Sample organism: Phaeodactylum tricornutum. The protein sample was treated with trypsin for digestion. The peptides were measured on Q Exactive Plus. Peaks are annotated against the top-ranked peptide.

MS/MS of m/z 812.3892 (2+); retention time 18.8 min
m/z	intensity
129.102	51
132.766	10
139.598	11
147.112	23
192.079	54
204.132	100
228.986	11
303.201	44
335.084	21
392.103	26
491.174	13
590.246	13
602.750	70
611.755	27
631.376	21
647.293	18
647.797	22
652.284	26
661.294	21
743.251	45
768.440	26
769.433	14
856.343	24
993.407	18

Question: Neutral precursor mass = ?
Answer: 1622.764 Da, from (m/z − 1.00728) × 2.

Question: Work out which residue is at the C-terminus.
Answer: K, that is, lysine.

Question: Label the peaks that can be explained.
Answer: 147.11 is y1 +K | 204.13 is y2 +G | 303.20 is y3 +V | 631.38 is y7 | 768.44 is y8 +H | 335.08 is b2 +[Carbamyl]-MC[Carbamidomethyl] | 392.10 is b3 +G | 491.17 is b4 +V | 743.25 is b6 +DH | 856.34 is b7 +I | 993.41 is b8 +H | 611.76 is b11^2+ +AGT | 661.29 is b12^2+ +V | 129.10 is y1-18 | 602.75 is b11-18^2+ | 652.28 is b12-18^2+

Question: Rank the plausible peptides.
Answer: [Carbamyl]-MC[Carbamidomethyl]GVDHIHAGTVVGK (90%)

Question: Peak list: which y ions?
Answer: y1, y2, y3, y7 and y8.

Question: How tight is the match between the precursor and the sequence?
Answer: Calc. m/z 812.3901, error -1.2 ppm.

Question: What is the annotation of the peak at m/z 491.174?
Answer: Peak at m/z 491.174, assigned b4: the first 4 residues (MCGV), charge 1+.

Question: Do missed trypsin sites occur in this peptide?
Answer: Zero missed sites.